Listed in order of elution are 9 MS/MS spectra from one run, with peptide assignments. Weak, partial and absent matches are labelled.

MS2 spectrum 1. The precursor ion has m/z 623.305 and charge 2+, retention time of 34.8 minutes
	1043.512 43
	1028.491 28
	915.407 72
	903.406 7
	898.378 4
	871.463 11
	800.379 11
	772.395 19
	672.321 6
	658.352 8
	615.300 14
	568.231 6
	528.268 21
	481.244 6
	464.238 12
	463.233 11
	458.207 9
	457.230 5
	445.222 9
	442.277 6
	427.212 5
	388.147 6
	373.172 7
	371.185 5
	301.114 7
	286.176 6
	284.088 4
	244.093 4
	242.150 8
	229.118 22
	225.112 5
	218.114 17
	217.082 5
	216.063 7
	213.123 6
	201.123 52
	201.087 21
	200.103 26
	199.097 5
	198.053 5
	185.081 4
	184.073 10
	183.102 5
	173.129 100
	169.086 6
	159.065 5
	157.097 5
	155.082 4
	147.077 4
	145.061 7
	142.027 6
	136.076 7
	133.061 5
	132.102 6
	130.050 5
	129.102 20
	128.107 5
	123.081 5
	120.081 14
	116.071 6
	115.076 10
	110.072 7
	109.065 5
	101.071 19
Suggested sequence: RNWASGQDLQA (99%)
Calculated mass: 1244.5898 Da | Matched intensity: 33% | Cleavages seen: 7 of 10 | Neutral mass: 1244.595 Da
Identified fragments: y(2) +QA at 218.114, b(3) +RNW at 457.230, b(4) +A at 528.268, b(5) +S at 615.300, b(6) +G at 672.321, b(7) +Q at 800.379, b(8) +D at 915.407, b(8)^2 at 458.207, b(9) +L at 1028.491, y(2)-18 at 200.103, y(2)-17 at 201.087, b(8)-17 at 898.378, internal GQD at 301.114, internal SGQD at 388.147, imm. Q at 101.071
Likely also present: TVGDVNTDRPGL, charge 2, m/z 622.32; its peaks: y(1) at 132.102, b(2) at 201.123, y(3) at 286.176, b(4) at 373.172, y(4) at 442.277, y(6) at 658.352, y(7) at 772.395, y(8) at 871.463, y(10) at 1043.512

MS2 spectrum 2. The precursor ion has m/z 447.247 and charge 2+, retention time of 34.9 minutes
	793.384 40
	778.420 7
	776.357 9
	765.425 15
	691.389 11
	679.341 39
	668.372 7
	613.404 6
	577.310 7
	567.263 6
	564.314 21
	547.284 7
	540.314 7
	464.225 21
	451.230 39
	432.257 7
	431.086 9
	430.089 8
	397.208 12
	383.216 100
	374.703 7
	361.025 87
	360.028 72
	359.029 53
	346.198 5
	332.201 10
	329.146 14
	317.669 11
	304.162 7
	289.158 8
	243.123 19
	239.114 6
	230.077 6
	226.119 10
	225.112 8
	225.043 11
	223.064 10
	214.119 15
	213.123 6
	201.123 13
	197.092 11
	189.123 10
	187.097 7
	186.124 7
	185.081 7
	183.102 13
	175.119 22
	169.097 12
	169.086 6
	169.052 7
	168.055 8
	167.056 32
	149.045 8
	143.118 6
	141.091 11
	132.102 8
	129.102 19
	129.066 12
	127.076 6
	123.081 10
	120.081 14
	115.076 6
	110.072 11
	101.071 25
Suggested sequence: GAPQTHLGL (80%)
Neutral mass: 892.479 Da
Identified fragments: y(1) +L at 132.102, y(2) +G at 189.123, y(5) +THL at 540.314, y(6) +Q at 668.372, y(7) +P at 765.425, y(7)^2 at 383.216, b(2) +GA at 129.066, b(3) +P at 226.119, y(7)-17^2 at 374.703, a(2) at 101.071, internal PQTH at 464.225, internal PQTHL at 577.310, imm. H at 110.072

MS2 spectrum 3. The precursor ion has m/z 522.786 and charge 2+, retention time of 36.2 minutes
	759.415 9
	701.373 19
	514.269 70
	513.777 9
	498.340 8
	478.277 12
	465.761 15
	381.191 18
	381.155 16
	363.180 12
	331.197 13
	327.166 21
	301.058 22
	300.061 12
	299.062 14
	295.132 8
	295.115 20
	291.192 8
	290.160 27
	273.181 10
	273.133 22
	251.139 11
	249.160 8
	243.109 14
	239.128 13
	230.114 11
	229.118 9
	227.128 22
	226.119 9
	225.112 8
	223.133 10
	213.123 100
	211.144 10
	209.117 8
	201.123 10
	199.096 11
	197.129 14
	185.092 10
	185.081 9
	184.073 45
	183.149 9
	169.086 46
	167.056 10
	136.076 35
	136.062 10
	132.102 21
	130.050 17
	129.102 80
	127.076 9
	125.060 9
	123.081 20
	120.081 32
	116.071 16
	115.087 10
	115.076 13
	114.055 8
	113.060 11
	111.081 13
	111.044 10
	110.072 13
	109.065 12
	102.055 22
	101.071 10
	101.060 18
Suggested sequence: no confident match
Neutral mass: 1043.557 Da

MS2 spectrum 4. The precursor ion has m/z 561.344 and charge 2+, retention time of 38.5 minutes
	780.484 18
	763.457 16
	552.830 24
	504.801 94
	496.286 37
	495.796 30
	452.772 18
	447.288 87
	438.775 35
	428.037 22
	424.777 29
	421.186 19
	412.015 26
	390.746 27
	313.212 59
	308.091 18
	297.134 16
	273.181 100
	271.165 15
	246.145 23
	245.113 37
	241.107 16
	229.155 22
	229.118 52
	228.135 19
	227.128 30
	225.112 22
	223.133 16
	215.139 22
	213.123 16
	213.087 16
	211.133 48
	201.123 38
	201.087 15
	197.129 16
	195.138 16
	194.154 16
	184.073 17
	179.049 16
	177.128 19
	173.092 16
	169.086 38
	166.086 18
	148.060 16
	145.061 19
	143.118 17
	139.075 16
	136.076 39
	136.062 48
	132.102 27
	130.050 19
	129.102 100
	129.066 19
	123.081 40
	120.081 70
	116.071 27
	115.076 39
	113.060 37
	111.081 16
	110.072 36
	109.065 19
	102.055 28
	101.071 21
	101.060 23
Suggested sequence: LDIKRHLNL (95%)
Calculated mass: 1120.6717 Da | Matched intensity: 29% | Cleavages seen: 7 of 8 | Neutral mass: 1120.673 Da
Identified fragments: y(1) +L at 132.102, y(2) +N at 246.145, y(4) +HL at 496.286, y(6) +KR at 780.484, y(6)^2 at 390.746, y(7)^2 +I at 447.288, y(8)^2 +D at 504.801, b(2) +LD at 229.118, b(6) at 763.457, b(7)^2 +L at 438.775, b(8)^2 +N at 495.796, y(2)-18 at 228.135, a(2) at 201.123, parent-17^2 at 552.830, imm. H at 110.072

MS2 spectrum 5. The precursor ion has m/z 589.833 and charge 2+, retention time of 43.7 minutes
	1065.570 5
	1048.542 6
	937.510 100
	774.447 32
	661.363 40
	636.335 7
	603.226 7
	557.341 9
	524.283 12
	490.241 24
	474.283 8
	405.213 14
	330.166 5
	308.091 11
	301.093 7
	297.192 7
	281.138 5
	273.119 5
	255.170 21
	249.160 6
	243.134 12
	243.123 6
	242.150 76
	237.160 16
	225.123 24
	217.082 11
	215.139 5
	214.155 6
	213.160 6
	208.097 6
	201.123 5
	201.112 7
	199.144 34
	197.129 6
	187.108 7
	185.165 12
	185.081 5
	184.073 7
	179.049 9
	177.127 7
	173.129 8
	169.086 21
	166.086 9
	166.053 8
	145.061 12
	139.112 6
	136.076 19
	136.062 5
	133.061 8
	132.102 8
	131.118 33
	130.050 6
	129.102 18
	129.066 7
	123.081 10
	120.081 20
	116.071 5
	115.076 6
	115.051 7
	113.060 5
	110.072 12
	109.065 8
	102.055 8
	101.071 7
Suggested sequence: IQYLASRNTL (98%)
Calculated mass: 1177.6455 Da | Matched intensity: 42% | Cleavages seen: 5 of 9 | Neutral mass: 1177.651 Da
Identified fragments: y(1) +L at 132.102, y(6) at 661.363, y(7) +L at 774.447, y(8) +Y at 937.510, y(9) +Q at 1065.570, b(2) +IQ at 242.150, b(3) +Y at 405.213, b(9)^2 at 524.283, y(2)-18 at 215.139, y(3)-17 at 330.166, y(9)-17 at 1048.542, b(2)-17 at 225.123, a(2) at 214.155, imm. Q at 101.071, imm. Y at 136.076

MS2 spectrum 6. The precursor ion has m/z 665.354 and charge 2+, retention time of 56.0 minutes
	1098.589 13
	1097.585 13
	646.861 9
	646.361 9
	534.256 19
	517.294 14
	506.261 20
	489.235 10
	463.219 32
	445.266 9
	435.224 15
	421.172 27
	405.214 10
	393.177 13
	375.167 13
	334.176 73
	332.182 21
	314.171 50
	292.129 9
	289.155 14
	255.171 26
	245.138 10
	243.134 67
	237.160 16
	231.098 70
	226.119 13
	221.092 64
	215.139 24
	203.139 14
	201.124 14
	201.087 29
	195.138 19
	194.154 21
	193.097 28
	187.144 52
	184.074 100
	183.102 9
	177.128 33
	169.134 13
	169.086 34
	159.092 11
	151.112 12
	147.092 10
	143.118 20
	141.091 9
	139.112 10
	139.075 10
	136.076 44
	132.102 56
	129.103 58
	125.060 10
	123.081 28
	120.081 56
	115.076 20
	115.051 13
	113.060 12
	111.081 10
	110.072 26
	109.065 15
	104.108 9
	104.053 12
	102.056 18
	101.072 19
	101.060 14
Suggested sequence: no confident match
Neutral mass: 1328.693 Da

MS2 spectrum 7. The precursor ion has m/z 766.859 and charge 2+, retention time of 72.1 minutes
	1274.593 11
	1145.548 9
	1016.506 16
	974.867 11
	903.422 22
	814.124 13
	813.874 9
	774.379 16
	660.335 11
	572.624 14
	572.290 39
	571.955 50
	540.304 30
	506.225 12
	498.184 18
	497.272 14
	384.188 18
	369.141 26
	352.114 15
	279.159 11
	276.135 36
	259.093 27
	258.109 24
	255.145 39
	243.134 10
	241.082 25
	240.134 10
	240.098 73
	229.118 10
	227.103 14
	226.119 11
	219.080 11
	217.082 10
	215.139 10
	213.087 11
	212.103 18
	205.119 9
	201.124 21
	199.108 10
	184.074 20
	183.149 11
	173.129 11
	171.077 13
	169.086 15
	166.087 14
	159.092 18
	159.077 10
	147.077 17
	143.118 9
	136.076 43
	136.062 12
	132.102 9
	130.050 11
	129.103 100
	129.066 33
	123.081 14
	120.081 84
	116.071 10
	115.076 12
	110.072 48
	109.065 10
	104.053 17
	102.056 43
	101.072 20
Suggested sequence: no peptide assigned
Neutral mass: 1531.703 Da

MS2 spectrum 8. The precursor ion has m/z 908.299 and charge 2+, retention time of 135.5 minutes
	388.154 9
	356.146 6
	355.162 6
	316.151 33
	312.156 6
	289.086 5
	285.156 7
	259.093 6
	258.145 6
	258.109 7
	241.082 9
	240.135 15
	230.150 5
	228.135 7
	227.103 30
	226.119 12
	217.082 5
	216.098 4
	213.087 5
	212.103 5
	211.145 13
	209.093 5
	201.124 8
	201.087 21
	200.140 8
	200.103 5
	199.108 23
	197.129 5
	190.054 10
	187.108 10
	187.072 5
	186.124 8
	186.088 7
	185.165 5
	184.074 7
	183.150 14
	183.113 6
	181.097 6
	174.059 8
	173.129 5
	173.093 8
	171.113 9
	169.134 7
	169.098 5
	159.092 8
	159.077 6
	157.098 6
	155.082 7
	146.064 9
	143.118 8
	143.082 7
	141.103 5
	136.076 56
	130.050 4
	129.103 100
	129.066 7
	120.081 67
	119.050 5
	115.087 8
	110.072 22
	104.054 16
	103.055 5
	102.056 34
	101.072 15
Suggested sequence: unassigned
Neutral mass: 1814.583 Da

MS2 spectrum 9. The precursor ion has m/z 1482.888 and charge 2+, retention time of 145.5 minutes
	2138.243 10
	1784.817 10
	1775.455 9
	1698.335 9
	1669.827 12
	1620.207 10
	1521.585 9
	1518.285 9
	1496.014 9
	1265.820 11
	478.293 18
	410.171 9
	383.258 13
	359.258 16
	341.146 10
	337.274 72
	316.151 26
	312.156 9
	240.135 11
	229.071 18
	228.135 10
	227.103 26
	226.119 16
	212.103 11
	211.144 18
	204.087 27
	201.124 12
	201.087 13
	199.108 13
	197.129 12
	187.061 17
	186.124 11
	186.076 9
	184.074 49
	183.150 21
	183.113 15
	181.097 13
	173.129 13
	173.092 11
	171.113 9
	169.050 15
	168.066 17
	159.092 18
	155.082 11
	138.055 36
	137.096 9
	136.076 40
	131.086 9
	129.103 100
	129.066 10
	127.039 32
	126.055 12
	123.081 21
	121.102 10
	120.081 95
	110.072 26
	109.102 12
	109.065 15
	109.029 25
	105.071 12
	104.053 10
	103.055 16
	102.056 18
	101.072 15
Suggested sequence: none found
Neutral mass: 2963.761 Da

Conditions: Sample origin: Mus musculus. Peptidome map of seven metabolically active mouse tissues (liver, muscle, ileum, brain, pancreas, epididymal and subcutaneous fat) from four diabetes-research mouse groups: leptin receptor-deficient db/db versus db/+ on C57BL/KS, and C57BL/6J on low-fat versus high-fat diet, with 12 animals per group. The data were used to train a machine learning model that ranks candidate bioactive peptides, some of which were then tested for function. Heat-stabilized tissue extracted with 0.5% acetic acid or 6 M urea, 10 kDa MWCO filtration, C8 StageTips, no reduction/alkylation; nano-LC C18 160 min gradient on Q Exactive/QE HF, top6 HCD DDA. Conditions of this sample: material: brain; strain: C57BL/KS; genotype: Lepr db/+; health: lean control; time: age 15 weeks. The workflow contained no protease digestion step. Ions fragmented via HCD.